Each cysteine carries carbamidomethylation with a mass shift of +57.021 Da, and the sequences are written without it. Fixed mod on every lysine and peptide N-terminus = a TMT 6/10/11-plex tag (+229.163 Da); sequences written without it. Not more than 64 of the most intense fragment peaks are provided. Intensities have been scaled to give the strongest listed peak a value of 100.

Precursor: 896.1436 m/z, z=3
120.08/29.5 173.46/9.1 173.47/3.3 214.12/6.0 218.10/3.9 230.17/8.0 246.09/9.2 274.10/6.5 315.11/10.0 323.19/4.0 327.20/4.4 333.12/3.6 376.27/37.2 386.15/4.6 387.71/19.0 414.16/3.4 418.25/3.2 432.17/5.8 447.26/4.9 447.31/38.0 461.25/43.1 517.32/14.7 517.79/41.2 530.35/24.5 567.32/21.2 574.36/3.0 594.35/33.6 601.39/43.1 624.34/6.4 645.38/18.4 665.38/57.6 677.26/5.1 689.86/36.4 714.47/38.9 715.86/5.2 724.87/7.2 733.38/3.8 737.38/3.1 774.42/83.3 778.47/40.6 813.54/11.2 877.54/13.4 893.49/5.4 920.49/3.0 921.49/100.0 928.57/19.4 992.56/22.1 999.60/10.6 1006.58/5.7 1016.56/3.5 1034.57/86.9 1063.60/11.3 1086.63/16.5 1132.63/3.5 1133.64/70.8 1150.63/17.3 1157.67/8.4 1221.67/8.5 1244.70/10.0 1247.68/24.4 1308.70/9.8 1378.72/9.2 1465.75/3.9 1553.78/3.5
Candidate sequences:
  STVQEFLVNMSASADVLAM[Oxidation]AK | 0.99
PTMs: oxidation on M19
Calculated monoisotopic mass: 2685.4123 Da
Precursor mass error: -1.2 ppm
Cleavages seen: 19 of 20
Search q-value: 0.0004
Species: Chaetomium thermophilum
Order not fixed by the main ion series: S1-T2
Fragment assignments: 120.08 -> F immonium, 214.12 -> internal-VN, 218.10 -> internal-NM-28, 230.17 -> whole tag, 246.09 -> internal-NM, 274.10 -> internal-SAD, 315.11 -> internal-NMS-18, 327.20 -> internal-LVN, 333.12 -> internal-NMS, 376.27 -> y1, 418.25 -> b2, 447.31 -> y2, 517.32 -> b3, 530.35 -> y3-64, 594.35 -> y3, 601.39 -> y4-64, 645.38 -> b4, 665.38 -> y4, 714.47 -> y5-64, 774.42 -> b5, 778.47 -> y5, 813.54 -> y6-64, 877.54 -> y6, 893.49 -> a6, 921.49 -> b6, 928.57 -> y7-64, 992.56 -> y7, 999.60 -> y8-64, 1006.58 -> a7, 1016.56 -> b7-18, 1034.57 -> b7, 1063.60 -> y8, 1086.63 -> y9-64, 1132.63 -> y9-18, 1133.64 -> b8, 1150.63 -> y9, 1157.67 -> y10-64, 1221.67 -> y10, 1244.70 -> y11-64, 1247.68 -> b9, 1308.70 -> y11, 1378.72 -> b10, 1465.75 -> b11, 1553.78 -> y13

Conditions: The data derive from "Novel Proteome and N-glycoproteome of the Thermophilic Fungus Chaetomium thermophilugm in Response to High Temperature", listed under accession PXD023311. Organism(s): Thermochaetoides thermophila. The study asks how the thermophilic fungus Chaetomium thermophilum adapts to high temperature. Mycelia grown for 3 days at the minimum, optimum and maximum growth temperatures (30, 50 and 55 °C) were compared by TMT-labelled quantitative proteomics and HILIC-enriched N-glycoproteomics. Conditions of this sample: strain: CGMCC 3.17990; material: mycelium; medium: CCM medium; time: 3 days growth; temperature: 30, 50 and 55 °C mixed in one TMT set; fraction: 2. Digestion protease: trypsin. Instrument: Q Exactive Plus; fragmentation: HCD.